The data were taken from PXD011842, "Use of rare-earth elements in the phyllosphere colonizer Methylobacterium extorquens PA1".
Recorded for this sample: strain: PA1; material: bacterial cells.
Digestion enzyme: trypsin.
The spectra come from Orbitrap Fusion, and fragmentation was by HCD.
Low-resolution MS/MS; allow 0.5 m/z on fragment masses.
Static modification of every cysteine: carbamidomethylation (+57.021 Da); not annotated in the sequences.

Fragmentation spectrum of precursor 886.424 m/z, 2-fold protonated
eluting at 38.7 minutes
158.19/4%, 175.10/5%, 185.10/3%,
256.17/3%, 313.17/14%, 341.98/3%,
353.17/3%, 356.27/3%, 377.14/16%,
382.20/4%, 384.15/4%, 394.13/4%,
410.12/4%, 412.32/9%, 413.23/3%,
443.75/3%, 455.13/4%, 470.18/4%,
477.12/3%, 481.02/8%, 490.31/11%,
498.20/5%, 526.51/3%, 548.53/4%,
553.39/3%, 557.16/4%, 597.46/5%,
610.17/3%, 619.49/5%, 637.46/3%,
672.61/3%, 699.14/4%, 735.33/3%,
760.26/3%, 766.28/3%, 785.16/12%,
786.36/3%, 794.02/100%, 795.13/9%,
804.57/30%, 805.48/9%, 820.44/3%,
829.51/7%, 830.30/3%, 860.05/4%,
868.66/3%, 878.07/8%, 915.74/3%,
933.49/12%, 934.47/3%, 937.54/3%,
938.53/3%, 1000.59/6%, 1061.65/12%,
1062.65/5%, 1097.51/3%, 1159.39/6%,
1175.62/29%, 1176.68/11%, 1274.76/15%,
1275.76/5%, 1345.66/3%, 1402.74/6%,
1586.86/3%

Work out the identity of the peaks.
| m/z | ion |
|---|---|
| 175.10 | y1 |
| 377.14 | y3 |
| 490.31 | y4 |
| 619.49 | y5 |
| 804.57 | y7 |
| 933.49 | y8 |
| 1061.65 | y9 |
| 1175.62 | y10 |
| 1274.76 | y11 |
| 1345.66 | y12 |
| 1402.74 | y13 |
| 1586.86 | y15 |
| 794.02 | y15++ |
| 829.51 | y16++ |
| 498.20 | b6 |
| 597.46 | b7 |
| 785.16 | y15-H2O++ |
| 353.17 | b4-NH3 |
| 410.12 | b5-NH3 |
| 481.02 | b6-NH3 |
| 470.18 | a6 |
| 805.48 | y7 iso1 |
| 934.47 | y8 iso1 |
| 1062.65 | y9 iso1 |
| 1176.68 | y10 iso1 |
| 1275.76 | y11 iso1 |

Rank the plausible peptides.
NAPSGAVNQEGQEIAMR (99%)